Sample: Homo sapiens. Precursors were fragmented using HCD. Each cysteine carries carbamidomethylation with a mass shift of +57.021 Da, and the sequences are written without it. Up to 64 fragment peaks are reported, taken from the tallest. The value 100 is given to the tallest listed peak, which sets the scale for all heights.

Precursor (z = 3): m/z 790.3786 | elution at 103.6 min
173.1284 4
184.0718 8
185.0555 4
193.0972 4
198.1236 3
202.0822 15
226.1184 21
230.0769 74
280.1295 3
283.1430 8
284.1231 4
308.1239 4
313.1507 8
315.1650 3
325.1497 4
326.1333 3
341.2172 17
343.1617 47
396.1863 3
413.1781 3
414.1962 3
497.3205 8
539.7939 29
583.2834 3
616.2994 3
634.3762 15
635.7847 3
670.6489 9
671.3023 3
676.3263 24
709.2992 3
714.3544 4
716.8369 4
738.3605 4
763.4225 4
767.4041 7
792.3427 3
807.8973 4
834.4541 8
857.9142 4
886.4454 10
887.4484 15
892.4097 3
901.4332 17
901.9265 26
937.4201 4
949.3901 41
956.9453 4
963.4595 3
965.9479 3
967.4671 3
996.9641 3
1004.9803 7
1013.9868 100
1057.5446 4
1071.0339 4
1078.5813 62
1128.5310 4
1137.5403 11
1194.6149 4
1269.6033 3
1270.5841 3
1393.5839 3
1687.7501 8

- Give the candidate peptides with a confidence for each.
  NDIPQSTEQYDPFAEHRPPK
Confidence: very strong
Also possible: nothing close

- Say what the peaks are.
  y17(2+) = 1013.9868 | b2 = 230.0769 | y9 = 1078.5813 | b3 = 343.1617 | y9(2+) = 539.7939 | y17(3+) = 676.3263 | internal PQ = 226.1184 | y3 = 341.2172 | y15(2+) = 901.4332 | a2 = 202.0822 | y5 = 634.3762 | y7 = 834.4541 | internal PQS = 313.1507 | y4 = 497.3205 | y17-H2O(2+) = 1004.9803 | y16-NH3(2+) = 956.9453 | b3-H2O = 325.1497 | y14(2+) = 857.9142 | y6 = 763.4225 | b3-NH3 = 326.1333 | internal PQSTEQ = 671.3023 | internal PQ-CO = 198.1236 | a3 = 315.1650 | internal PQST = 414.1962